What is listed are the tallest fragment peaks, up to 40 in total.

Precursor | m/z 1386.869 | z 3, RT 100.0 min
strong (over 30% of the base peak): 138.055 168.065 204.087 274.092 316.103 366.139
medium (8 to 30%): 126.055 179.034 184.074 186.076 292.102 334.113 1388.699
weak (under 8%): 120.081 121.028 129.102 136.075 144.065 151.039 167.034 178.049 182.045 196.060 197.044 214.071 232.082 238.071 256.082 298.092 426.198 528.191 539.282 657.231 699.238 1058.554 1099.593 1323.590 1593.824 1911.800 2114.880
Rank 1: none found

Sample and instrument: Organism: Dicentrarchus labrax. Sample conditions: material: blood serum. Enzyme: trypsin. The mass spectrometer used for acquisition was Orbitrap Exploris 480.